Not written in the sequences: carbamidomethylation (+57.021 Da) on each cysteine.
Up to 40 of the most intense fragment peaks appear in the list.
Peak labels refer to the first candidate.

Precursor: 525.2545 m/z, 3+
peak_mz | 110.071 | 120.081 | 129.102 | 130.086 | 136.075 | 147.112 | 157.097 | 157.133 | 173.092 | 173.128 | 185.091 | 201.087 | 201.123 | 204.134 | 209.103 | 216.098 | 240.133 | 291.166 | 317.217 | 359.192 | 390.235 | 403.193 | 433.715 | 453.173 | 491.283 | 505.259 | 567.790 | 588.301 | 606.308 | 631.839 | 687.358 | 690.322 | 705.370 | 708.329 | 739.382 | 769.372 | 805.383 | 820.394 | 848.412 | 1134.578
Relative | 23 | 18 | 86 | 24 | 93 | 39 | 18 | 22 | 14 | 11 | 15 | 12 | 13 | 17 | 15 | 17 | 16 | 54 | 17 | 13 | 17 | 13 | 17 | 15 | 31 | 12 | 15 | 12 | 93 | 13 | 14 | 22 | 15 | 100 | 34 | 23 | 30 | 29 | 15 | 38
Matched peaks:
y1 +K: 147.112
y2 +G: 204.134
y3 +S: 291.166
y4 +V: 390.235
y5 +T: 491.283
y6 +D: 606.308
y7 +Y: 769.372
y8^2 +P: 433.715
b7: 708.329
b8 +P: 805.383
b8^2: 403.193
y1-18: 129.102
y1-17: 130.086
y6-18: 588.301
y8-18: 848.412
b7-18: 690.322
a2: 157.133
internal AE-28: 173.092
internal TV-28: 173.128
internal AE: 201.087
internal TV: 201.123
internal AH: 209.103
internal HAED: 453.173
H immonium: 110.071
Y immonium: 136.075
Interpretation: ALAHAEDPYDTVSGK
Certainty: 0.99
Error: -0.2 ppm
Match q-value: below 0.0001
Protein match: Nucleoside phosphorylase domain-containing protein (100123316, A0A7M7IZJ1)
Organism: Nasonia vitripennis
Neutral mass: 1572.742 Da
Stretches of unproven order: A1-D7

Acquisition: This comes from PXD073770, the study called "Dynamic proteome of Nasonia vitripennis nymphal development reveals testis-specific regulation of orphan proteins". Sample from Nasonia vitripennis. The protein sample was treated with trypsin for digestion. The peptides were measured on Q Exactive HF.